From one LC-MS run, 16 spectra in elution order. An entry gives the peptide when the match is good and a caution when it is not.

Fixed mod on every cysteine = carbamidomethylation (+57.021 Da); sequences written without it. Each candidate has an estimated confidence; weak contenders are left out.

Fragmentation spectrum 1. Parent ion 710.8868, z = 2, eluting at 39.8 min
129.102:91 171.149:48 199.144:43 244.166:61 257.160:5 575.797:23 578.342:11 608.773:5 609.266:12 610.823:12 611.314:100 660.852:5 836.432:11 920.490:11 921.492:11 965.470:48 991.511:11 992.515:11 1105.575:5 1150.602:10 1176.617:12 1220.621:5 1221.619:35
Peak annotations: {"a2": 171.149, "b2": 199.144, "int. AGK": 257.160, "y10^2+": 575.797, "y5": 578.342, "y11^2+": 611.314, "y12^2+": 660.852, "y7": 836.432, "y8": 965.470, "y10": 1150.602, "y11": 1221.619}
Best hit: VVAGKEEEGAKFR isolated at M+1 - very strong, 99%
PTMs: none
Source protein: Transcriptional accessory protein (yhgF, Q88R88)
Taxon: Pseudomonas putida

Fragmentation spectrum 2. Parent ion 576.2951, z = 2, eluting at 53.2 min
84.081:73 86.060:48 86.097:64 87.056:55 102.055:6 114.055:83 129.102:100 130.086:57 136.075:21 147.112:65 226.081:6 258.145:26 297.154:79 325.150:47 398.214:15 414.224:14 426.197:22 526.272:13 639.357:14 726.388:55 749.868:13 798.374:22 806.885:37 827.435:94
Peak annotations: {"imm. K-17": 84.081, "imm. L/I": 86.097, "y1-18": 129.102, "y1-17": 130.086, "y1": 147.112, "b3": 226.081, "int. GVT": 258.145, "a4": 297.154, "b4": 325.150, "y4": 398.214, "y8^2+": 414.224, "b5": 426.197, "y5": 526.272, "y6": 639.357, "y7": 726.388, "y8": 827.435}
Best hit: AN[Ammonia-loss]GVTSIQGHGK - moderate, 70%

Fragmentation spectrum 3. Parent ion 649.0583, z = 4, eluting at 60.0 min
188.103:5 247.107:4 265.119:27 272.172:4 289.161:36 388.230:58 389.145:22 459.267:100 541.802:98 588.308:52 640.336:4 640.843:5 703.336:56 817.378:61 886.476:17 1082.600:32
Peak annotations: {"a2": 265.119, "y2": 289.161, "y3": 388.230, "b3-18": 389.145, "y4": 459.267, "y5": 588.308, "y6": 703.336, "y7": 817.378}
Best hit: EYNAKDKEVVAAEGNGTNDEAVNR - strong, 90%
PTMs: none
Precursor error: -0.4 ppm

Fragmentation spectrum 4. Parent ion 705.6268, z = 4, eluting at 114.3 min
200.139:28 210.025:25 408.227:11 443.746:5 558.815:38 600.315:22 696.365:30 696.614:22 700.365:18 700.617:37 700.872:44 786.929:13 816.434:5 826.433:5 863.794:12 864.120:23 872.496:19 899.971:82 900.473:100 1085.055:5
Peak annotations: {"a2": 200.139, "b8-18^2+": 408.227, "b9-18^2+": 443.746, "y9^2+": 558.815, "y14^3+": 600.315, "p-18^4+": 700.365, "p-17^4+": 700.617, "p-17^4+ iso1": 700.872, "y12^2+": 786.929, "b8-17": 816.434, "y22^3+": 863.794, "y7": 872.496, "y14^2+": 899.971, "y14^2+ iso1": 900.473, "y18^2+": 1085.055}
Best hit: QVIGHLANANPEYRHPFMIERPVK isolated at M+3 - strong, 85%
PTMs: none
Source protein: ATP synthase gamma chain (atpG, Q88BX3)
Taxon: Pseudomonas putida

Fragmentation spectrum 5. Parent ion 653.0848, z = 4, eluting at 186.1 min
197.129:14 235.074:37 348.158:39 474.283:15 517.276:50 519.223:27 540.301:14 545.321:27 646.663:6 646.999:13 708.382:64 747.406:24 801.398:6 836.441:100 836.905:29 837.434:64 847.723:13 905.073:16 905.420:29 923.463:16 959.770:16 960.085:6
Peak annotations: {"y3": 474.283, "b4": 540.301, "y4": 545.321, "y5": 708.382, "b13^2+": 801.398, "y6": 836.441, "b14^2+": 836.905}
Best hit: FRHVLVDEFQDTNAVQYAWLR isolated at M+2 - strong, 90%
PTMs: none
Source protein: DNA helicase II (uvrD, Q88C31)
Taxon: Pseudomonas putida

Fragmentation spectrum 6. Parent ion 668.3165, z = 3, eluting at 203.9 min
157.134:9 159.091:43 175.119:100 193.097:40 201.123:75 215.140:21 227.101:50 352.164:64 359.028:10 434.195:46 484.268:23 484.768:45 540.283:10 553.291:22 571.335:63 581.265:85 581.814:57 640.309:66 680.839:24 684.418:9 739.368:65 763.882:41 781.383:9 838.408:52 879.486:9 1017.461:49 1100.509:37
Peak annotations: {"y1": 175.119, "int. SL": 201.123, "y4": 434.195, "y5": 581.265, "b7": 640.309, "b8": 739.368, "y7": 781.383, "y8": 838.408, "b10": 1017.461, "y10": 1100.509}
Best hit: HSGSLSAVYDFGSLFGSDR isolated at M+1 - very strong, 99%
PTMs: none
Source protein: Metal-pseudopaline receptor CntO (PP_4606, Q88E62)
Taxon: Pseudomonas putida

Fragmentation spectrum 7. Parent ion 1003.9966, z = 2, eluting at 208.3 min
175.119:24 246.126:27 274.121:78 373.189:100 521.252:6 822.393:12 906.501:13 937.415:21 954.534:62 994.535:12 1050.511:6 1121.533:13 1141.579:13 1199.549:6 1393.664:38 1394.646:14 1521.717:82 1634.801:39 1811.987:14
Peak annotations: {"y1": 175.119, "a2": 246.126, "b2": 274.121, "b3": 373.189, "y4": 521.252, "y7": 822.393, "y8": 937.415, "y9": 1050.511, "y10": 1121.533, "y13": 1393.664, "y15": 1521.717, "y16": 1634.801}
Best hit: CLVIGAGNTAIDMAVQMSR - strong, 95%
PTMs: only the fixed ones
Precursor error: +1.9 ppm
Source protein: dihydrouracil dehydrogenase (NAD(+)) (pydX, Q88FQ1)
Taxon: Pseudomonas putida

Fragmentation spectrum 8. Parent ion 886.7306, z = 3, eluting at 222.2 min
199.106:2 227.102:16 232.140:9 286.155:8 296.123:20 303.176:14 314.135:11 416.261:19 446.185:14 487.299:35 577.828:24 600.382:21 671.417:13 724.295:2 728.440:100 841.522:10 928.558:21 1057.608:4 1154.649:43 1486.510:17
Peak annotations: {"int. EP-28": 199.106, "int. EP": 227.102, "y2": 232.140, "b2": 286.155, "int. PES-18": 296.123, "y3": 303.176, "int. PES": 314.135, "y4": 416.261, "b3": 446.185, "y5": 487.299, "y12^2+": 577.828, "y6": 600.382, "y7": 671.417, "y8": 728.440, "y9": 841.522, "y10": 928.558, "y11": 1057.608, "y12": 1154.649}
Best hit: VWCFM[Oxidation]GDGECDEPESLGAIALAGR isolated at M+2 - strong, 90%
PTMs: oxidation on M5
Source protein: Pyruvate dehydrogenase E1 component (aceE, Q88QZ5)
Taxon: Pseudomonas putida

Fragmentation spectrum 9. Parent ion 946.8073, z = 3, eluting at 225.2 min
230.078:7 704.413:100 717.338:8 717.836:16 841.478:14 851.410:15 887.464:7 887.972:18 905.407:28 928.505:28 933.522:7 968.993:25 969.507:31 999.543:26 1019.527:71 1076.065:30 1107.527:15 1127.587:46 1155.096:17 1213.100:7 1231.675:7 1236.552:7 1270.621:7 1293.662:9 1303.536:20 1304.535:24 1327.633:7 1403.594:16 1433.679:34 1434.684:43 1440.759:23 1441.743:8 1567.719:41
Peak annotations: {"int. ND": 230.078, "y6": 704.413, "y7": 841.478, "y16^2+": 887.464, "y16^2+ iso1": 887.972, "y8": 928.505, "y17^2+": 968.993, "y9": 999.543, "y18^2+": 1019.527, "y19^2+": 1076.065, "b21-17^2+": 1107.527, "y10": 1127.587, "y21^2+": 1155.096, "y13": 1440.759}
Best hit: AINDDGTLTYSFVEALQASHPGYIVR isolated at M+1 - moderate, 80%; else AIN[Deamidated]DDGTLTYSFVEALQASHPGYIVR - very weak, 10%
Source protein: cytochrome-c oxidase (ccoN-II, Q88F44)
Taxon: Pseudomonas putida

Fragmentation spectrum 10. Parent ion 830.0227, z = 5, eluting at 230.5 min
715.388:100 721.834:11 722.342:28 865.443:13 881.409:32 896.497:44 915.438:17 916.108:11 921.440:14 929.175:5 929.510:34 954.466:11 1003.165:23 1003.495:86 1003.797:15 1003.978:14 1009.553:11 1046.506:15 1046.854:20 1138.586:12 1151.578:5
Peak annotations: {"y15^2+": 881.409, "b9": 896.497, "y26^3+": 1003.165, "y17^2+": 1003.495, "y10": 1151.578}
Best hit: LLDRGVAGNIEFVQADAEKLPFPDNHFDCVTIAFGLR isolated at M+1 - weak, 50%

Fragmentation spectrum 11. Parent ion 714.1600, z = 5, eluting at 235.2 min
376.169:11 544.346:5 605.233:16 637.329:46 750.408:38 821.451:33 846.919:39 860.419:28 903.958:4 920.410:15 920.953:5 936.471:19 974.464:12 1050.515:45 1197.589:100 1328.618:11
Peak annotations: {"y8": 860.419, "y9": 974.464}
Best hit: DKMVEEMGLELITHVNPEGVAQGINPFTHGSSK isolated at M+2 - weak, 55%

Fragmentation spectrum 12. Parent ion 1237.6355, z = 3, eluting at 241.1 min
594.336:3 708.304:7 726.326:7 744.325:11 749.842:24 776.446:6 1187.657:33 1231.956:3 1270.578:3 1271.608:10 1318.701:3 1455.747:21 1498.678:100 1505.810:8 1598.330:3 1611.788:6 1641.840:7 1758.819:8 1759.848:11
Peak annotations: {"y10^2+": 594.336, "y6": 776.446, "y10": 1187.657, "y11": 1318.701, "y26^2+": 1455.747}
Best hit: GVANSSGQVGQALADHPVYLAWGLMPEGKPLFPFR isolated at M+1 - very weak, 30%; else GVANSSGQ[Deamidated]VGQALADHPVYLAWGLMPEGKPLFPFR - very weak, 15%; else GVANSSGQVGQ[Deamidated]ALADHPVYLAWGLMPEGKPLFPFR - very weak, 5%

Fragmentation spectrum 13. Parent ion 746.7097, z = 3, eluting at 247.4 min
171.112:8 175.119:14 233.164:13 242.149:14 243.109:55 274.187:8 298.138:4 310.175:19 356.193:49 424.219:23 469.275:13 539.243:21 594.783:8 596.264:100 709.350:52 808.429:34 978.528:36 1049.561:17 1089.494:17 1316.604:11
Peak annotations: {"int. LG": 171.112, "int. QL": 242.149, "b2": 243.109, "y2": 310.175, "b3": 356.193, "y3": 424.219, "b4": 469.275, "y4": 539.243, "y5": 596.264, "y6": 709.350, "y7": 808.429, "y9": 978.528, "y10": 1049.561, "b10": 1089.494, "b13": 1316.604}
Best hit: NQLLGSMTDEVAGLVLGN[Deamidated]NYK isolated at M+1 - moderate, 75%; else NQLLGSMTDEVAGLVLGNN[Deamidated]YK isolated at M+1 - very weak, 10%
Source protein: NAD-specific glutamate dehydrogenase (gdhB, Q88L55)
Taxon: Pseudomonas putida

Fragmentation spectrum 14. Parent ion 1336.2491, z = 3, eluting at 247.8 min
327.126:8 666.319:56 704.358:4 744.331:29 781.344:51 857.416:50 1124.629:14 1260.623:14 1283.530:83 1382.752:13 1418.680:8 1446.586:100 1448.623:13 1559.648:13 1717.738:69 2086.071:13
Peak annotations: {"int. PDN": 327.126, "y6": 666.319, "b8": 744.331, "y7": 781.344, "b9": 857.416, "y12": 1283.530, "y13": 1446.586, "y16": 1717.738}
Best hit: GGEQGAMLIGW[Oxidation]SGDNGDPDNWLGTLYGCDAVDGNNFSK isolated at M+3 - very weak, 25%; else GGEQGAMLIGWSGDNGDPDNW[Oxidation]LGTLYGCDAVDGNNFSK isolated at M+3 - very weak, 25%

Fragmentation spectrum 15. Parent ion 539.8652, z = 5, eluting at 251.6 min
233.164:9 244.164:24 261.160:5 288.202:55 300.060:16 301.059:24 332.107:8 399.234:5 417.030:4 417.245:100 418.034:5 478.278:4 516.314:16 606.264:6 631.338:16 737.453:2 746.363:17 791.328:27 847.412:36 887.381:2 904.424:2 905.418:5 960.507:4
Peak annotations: {"int. LF-28": 233.164, "int. LF": 261.160, "y2": 288.202, "int. TDD": 332.107, "y3-18": 399.234, "y3": 417.245, "y4": 516.314, "y5": 631.338, "y6": 746.363, "b7": 791.328, "y7": 847.412, "b8-17": 887.381}
Best hit: DFKNDGNLFGGSIGYFLTDDVELR isolated at M+3 - strong, 90%
PTMs: none
Source protein: Outer membrane porin F (oprF, Q88L46)
Taxon: Pseudomonas putida

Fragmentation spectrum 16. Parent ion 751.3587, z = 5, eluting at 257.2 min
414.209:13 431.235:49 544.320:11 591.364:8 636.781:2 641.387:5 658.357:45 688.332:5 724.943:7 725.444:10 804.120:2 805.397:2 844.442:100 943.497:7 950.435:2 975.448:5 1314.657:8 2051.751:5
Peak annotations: {"y4-17": 414.209, "y4": 431.235, "y5": 544.320, "y6": 658.357, "y7": 844.442, "y8": 943.497, "y12": 1314.657}
Best hit: IVDPEDRNTTMLFGDAATATWMGENAVWNLGQAR isolated at M+2 - weak, 55%

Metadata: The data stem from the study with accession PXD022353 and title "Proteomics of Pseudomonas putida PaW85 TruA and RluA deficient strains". The sample is from Pseudomonas putida KT2440. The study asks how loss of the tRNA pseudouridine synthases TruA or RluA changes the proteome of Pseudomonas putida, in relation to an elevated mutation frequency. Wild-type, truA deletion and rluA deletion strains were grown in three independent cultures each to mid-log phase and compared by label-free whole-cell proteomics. Sample conditions: strain: PaW85 (KT2440 isogenic); material: whole cells; genotype: wild type; medium: M9 glucose + casamino acids; time: mid-log phase. The digesting enzyme was trypsin. Instrument of acquisition: LTQ Orbitrap XL.